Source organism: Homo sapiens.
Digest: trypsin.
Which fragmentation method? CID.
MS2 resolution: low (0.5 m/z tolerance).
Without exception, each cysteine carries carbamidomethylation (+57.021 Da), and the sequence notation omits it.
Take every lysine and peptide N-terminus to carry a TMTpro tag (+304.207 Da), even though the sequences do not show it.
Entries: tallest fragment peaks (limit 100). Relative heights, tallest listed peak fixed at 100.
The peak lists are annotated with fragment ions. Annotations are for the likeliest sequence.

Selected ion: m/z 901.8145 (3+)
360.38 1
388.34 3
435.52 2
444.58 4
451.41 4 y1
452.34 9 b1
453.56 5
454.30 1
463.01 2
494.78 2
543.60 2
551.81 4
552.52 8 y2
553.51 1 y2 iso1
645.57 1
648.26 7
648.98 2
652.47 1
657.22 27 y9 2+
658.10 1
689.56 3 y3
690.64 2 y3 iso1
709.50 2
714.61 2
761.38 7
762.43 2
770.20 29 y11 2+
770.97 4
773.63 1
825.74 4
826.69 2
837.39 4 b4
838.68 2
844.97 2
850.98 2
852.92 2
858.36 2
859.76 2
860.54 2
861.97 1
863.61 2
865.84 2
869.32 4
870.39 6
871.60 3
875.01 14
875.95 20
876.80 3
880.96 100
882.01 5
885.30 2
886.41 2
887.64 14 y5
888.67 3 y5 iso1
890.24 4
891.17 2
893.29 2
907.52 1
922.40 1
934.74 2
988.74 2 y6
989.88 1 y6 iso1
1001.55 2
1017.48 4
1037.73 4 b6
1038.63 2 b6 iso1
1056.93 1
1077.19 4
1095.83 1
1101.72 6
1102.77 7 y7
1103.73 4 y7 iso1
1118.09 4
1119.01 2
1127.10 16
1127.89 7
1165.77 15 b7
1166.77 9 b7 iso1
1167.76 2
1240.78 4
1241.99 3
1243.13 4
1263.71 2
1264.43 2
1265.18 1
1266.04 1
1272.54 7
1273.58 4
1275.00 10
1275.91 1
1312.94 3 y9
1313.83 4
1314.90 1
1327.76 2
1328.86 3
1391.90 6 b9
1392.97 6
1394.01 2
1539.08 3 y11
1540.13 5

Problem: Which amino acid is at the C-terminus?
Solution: K, that is, lysine.

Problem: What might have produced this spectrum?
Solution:
1. M(ox)PCQSLQPEPINTPTHTK 0.99